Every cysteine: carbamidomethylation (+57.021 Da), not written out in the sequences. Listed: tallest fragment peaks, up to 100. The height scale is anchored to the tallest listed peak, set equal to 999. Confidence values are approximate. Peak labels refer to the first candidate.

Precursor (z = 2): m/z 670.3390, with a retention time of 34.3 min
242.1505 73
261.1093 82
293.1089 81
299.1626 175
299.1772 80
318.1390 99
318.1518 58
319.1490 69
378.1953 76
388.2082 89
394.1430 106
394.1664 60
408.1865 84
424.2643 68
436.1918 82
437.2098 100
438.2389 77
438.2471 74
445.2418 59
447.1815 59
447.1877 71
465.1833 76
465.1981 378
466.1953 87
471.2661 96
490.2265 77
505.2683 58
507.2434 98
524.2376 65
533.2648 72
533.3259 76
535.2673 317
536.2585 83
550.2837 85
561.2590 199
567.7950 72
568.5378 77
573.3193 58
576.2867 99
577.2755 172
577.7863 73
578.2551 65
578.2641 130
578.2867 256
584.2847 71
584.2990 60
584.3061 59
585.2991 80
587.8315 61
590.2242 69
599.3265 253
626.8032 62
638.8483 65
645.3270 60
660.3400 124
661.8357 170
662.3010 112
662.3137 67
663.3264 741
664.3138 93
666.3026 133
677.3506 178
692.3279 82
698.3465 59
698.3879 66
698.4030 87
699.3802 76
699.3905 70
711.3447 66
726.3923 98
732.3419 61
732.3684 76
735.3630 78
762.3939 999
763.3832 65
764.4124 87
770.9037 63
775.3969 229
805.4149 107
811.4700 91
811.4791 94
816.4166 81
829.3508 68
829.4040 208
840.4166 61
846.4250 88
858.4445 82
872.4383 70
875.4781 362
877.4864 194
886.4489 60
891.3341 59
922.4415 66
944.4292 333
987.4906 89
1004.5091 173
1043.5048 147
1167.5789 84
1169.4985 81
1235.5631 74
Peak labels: b3-H2O 318.1390 | y4 436.1918 | y8++ 438.2389 | b4-H2O 447.1877 | b4 465.1981 | y5-CH4SO 471.2661 | int YEIV 505.2683 | int TYEI 507.2434 | y5 535.2673 | a5 550.2837 | b5 578.2867 | y10++ 584.2990 | y6-CH4SO 599.3265 | precursor-NH3++ 661.8357 | y6 663.3264 | b6 677.3506 | y7 762.3939 | b7 805.4149 | y8-CH4SO 811.4791 | y8-NH3 858.4445 | y8 875.4781 | y9-NH3 987.4906 | y9 1004.5091 | y10 1167.5789
Sequence: ATYEIVQVM(ox)GGR (prob. 0.99)
Error: +2.4 ppm | Intensity explained: 42% | Cleavages seen: 7 of 11 | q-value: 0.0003 | Source protein: Crotonobetainyl-CoA reductase (NEF87_003131, A0ABY6HW85) | Neutral mass: 1338.663 Da | Residues the ladder does not order: A1-T2, M9-R12

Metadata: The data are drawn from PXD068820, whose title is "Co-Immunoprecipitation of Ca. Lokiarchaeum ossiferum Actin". The specimen is from Candidatus Lokiarchaeum ossiferum. Sample details: material: formaldehyde-crosslinked cell lysate; treatment: anti-Lokiactin antibody pull-down; extract: immunoprecipitation, on-bead digest. Enzymatic digestion was performed using trypsin. The peptides were measured on timsTOF HT.